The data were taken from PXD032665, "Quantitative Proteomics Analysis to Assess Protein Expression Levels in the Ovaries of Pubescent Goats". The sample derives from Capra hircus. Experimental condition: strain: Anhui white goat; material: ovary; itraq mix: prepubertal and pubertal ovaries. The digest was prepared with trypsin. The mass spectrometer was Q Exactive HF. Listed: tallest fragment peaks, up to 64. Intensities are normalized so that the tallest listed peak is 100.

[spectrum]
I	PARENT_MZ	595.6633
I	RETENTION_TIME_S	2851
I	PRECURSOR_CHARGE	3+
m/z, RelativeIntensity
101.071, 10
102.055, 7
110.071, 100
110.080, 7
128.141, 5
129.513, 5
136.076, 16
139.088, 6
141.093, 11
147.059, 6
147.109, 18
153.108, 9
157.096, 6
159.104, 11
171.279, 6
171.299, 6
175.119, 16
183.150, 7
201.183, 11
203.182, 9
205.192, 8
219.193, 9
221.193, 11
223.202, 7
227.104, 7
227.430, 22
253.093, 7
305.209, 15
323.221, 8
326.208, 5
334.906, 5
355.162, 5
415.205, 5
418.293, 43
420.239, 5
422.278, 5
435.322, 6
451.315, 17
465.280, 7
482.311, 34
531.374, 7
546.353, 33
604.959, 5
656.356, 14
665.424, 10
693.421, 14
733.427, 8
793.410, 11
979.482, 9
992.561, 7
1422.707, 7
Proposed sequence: [iTRAQ8plex]-LQFIADHC[Propionamide]PPLR (90%)
Modified residues: an iTRAQ 8-plex tag on the N-terminus and propionamide on C8
Error: -1.6 ppm
Bond coverage: 8 of 11
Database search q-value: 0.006
Precursor neutral mass: 1783.968 Da
Stretches of unproven order: A5-D6, P9-L11
Fragment ions:
mz,ion
101.07,imm. Q
110.07,imm. H
175.12,y1
253.09,DH internal
305.21,whole tag
418.29,b1
465.28,y4-NH3
482.31,y4
546.35,b2
656.36,y5
665.42,a3
693.42,b3
793.41,y6
979.48,y8
992.56,b6